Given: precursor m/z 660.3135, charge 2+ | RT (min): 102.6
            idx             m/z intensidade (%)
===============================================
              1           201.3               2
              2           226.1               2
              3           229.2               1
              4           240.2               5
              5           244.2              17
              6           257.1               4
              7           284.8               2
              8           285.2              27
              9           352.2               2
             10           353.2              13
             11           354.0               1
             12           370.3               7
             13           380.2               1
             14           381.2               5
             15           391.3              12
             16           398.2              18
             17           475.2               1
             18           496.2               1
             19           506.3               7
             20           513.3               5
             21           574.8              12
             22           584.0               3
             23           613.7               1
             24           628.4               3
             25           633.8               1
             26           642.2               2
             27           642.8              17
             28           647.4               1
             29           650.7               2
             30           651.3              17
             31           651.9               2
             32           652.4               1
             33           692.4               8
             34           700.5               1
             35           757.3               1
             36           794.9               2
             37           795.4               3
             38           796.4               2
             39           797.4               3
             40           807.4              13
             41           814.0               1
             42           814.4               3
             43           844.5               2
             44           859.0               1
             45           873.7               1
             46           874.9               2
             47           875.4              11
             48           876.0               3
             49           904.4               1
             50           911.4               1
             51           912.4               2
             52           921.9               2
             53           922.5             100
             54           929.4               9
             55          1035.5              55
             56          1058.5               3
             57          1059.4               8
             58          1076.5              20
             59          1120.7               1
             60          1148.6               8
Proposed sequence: GNLIDDWDFPK
Conf.: 0.99
Other candidates: none found
Modified residues: none; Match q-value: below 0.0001; Protein's organism: Prymnesium parvum; Observed mass: 1318.612 Da; Residues whose order the peaks leave open: G1-N2, P10-K11
Assigned peaks: [(244.2, "y2"), (257.1, "a3"), (285.2, "b3"), (370.3, "a4"), (381.2, "b4-NH3"), (391.3, "y3"), (398.2, "b4"), (506.3, "y4"), (513.3, "b5"), (574.8, "y9++"), (628.4, "b6"), (651.3, "parent-H2O++"), (692.4, "y5"), (797.4, "b7-NH3"), (807.4, "y6"), (814.4, "b7"), (922.5, "y7"), (929.4, "b8"), (1035.5, "y8"), (1058.5, "b9-H2O"), (1059.4, "b9-NH3"), (1076.5, "b9"), (1148.6, "y9")]

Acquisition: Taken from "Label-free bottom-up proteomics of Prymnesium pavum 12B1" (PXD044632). Sample source (organism): Prymnesium parvum. Sample conditions: strain: 12B1; material: lyophilized cell pellet; extract: tryptic peptides (urea/SDS lysate). The proteins underwent trypsin digestion. Fragmentation was carried out by CID, with Orbitrap Fusion as the instrument. Fragment masses are of low resolution, good to about 0.5 m/z.